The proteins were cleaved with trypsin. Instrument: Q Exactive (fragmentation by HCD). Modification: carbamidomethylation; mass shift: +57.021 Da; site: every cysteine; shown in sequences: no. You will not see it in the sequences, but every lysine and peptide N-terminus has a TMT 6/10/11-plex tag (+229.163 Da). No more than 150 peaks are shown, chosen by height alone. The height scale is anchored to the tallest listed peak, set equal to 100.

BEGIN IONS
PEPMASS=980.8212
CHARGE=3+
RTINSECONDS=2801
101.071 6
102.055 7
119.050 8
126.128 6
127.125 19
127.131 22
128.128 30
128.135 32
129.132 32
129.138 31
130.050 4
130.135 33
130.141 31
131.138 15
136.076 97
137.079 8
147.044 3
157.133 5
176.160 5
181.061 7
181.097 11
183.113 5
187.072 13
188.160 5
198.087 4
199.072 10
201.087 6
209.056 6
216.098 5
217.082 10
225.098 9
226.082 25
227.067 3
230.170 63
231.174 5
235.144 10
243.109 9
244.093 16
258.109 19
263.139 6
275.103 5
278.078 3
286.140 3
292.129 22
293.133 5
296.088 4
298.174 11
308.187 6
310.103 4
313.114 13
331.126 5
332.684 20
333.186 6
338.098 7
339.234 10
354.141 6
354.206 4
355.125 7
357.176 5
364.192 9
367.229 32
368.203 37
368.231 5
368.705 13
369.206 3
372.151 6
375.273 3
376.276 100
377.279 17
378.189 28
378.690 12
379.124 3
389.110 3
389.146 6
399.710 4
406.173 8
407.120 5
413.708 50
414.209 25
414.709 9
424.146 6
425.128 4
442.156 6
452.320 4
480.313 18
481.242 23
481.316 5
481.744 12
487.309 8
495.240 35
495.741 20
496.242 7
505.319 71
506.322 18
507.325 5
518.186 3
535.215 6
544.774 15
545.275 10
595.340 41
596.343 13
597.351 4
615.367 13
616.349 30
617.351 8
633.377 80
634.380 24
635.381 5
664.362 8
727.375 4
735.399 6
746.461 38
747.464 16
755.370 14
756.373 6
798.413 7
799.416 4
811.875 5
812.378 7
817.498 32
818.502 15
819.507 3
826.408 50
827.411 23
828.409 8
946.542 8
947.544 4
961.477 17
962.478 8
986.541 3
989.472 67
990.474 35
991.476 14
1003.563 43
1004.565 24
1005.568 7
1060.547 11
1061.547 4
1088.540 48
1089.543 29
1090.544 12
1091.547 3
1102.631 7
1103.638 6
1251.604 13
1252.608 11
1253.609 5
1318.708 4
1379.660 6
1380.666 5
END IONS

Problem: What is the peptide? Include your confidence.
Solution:
1. HIDCAYVYQNESEVGEAIQEK (very strong, 98%)

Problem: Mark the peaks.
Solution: 376.276 = y(1), 505.319 = y(2), 633.377 = y(3), 746.461 = y(4), 817.498 = y(5), 946.542 = y(6), 1003.563 = y(7), 1102.631 = y(8), 1318.708 = y(10), 367.229 = b(1), 480.313 = b(2), 595.340 = b(3), 298.174 = b(3)++, 755.370 = b(4), 378.189 = b(4)++, 826.408 = b(5), 413.708 = b(5)++, 989.472 = b(6), 495.240 = b(6)++, 1088.540 = b(7), 544.774 = b(7)++, 1251.604 = b(8), 1379.660 = b(9), 811.875 = b(11)++, 487.309 = y(2)-H2O, 615.367 = y(3)-H2O, 308.187 = y(3)-H2O++, 986.541 = y(7)-NH3, 339.234 = a(1), 452.320 = a(2), 727.375 = a(4), 798.413 = a(5), 961.477 = a(6), 1060.547 = a(7), 187.072 = internal GE, 199.072 = internal ES-H2O, 201.087 = internal EA, 216.098 = internal NE-CO, 217.082 = internal ES, 226.082 = internal NE-H2O, 235.144 = internal YV-CO, 243.109 = internal QN, 244.093 = internal NE, 258.109 = internal QE, 263.139 = internal YV, 286.140 = internal EVG, 292.129 = internal YQ, 313.114 = internal NES-H2O, 331.126 = internal NES, 354.141 = internal QNE-H2O, 357.176 = internal VGEA, 372.151 = internal QNE, 406.173 = internal YQN, 535.215 = internal YQNE, 101.071 = immonium Q, 102.055 = immonium E, 136.076 = immonium Y, 230.170 = whole tag, 126.128 = tag reporter, 127.125 = tag reporter, 127.131 = tag reporter, 128.128 = tag reporter, 128.135 = tag reporter, 129.132 = tag reporter, 129.138 = tag reporter, 130.135 = tag reporter, 130.141 = tag reporter, 131.138 = tag reporter, 137.079 = immonium Y iso1, 231.174 = whole tag iso1, 293.133 = internal YQ iso1, 368.231 = b(1) iso1, 377.279 = y(1) iso1, 378.690 = b(4)++ iso1, 414.209 = b(5)++ iso1, 414.709 = b(5)++ iso2, 481.316 = b(2) iso1, 495.741 = b(6)++ iso1, 496.242 = b(6)++ iso2, 506.322 = y(2) iso1, 507.325 = y(2) iso2, 545.275 = b(7)++ iso1, 596.343 = b(3) iso1, 597.351 = b(3) iso2, 634.380 = y(3) iso1, 635.381 = y(3) iso2, 747.464 = y(4) iso1, 756.373 = b(4) iso1, 799.416 = a(5) iso1, 812.378 = b(11)++ iso1, 818.502 = y(5) iso1, 819.507 = y(5) iso2, 827.411 = b(5) iso1, 828.409 = b(5) iso2, 947.544 = y(6) iso1, 962.478 = a(6) iso1, 990.474 = b(6) iso1, 991.476 = b(6) iso2, 1004.565 = y(7) iso1, 1005.568 = y(7) iso2, 1061.547 = a(7) iso1, 1089.543 = b(7) iso1, 1090.544 = b(7) iso2, 1091.547 = b(7) iso3, 1103.638 = y(8) iso1, 1252.608 = b(8) iso1, 1253.609 = b(8) iso2, 1380.666 = b(9) iso1

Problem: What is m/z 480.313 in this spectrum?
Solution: The peak at m/z 480.313 is the ion b(2), which here means the first 2 residues (HI), charge 1+.